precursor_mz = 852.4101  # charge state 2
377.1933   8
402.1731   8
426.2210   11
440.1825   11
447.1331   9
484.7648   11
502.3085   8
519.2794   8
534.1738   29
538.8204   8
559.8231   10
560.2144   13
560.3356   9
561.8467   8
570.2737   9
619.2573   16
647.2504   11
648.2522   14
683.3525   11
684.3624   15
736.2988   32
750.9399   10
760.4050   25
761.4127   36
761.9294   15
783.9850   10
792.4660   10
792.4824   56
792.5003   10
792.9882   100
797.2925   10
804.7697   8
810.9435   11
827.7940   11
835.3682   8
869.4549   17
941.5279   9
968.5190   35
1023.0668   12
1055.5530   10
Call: HTYPAISVVSTDDDLA
Confidence: good
PTMs: none
Formula: C74H114N18O28
Calculated monoisotopic mass: 1702.8050 Da
Mass error: +0.4 ppm
Intensity explained: 26%
Cleavages seen: 6 of 15
Protein: Very low-density lipoprotein receptor (Vldlr, P98156)
Position in protein: 858-873
Organism: Mus musculus
Measured neutral mass: 1702.806 Da
Fragment assignments:
377.1933   8 [?]
402.1731   8 [b3]
426.2210   11 [b8-H2O(2+)]
440.1825   11 [?]
447.1331   9 [int(TDDD)]
484.7648   11 [b9(2+)]
502.3085   8 [?]
519.2794   8 [b10-H2O(2+)]
534.1738   29 [?]
538.8204   8 [?]
559.8231   10 [?]
560.2144   13 [?]
560.3356   9 [?]
561.8467   8 [?]
570.2737   9 [b5]
619.2573   16 [?]
647.2504   11 [?]
648.2522   14 [?]
683.3525   11 [b6]
684.3624   15 [?]
736.2988   32 [y7]
750.9399   10 [?]
760.4050   25 [?]
761.4127   36 [?]
761.9294   15 [?]
783.9850   10 [?]
792.4660   10 [?]
792.4824   56 [?]
792.5003   10 [?]
792.9882   100 [?]
797.2925   10 [?]
804.7697   8 [?]
810.9435   11 [?]
827.7940   11 [?]
835.3682   8 [y8]
869.4549   17 [b8]
941.5279   9 [?]
968.5190   35 [b9]
1023.0668   12 [?]
1055.5530   10 [b10]

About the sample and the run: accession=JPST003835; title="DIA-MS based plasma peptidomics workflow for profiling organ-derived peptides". This one is from Mus musculus. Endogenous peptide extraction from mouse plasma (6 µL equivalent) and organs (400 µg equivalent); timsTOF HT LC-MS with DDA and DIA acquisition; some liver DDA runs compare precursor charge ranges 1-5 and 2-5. Experimental condition: material: muscle; extract: endogenous peptide extract. The samples were not digested with a protease. The instrument in this experiment was timsTOF HT.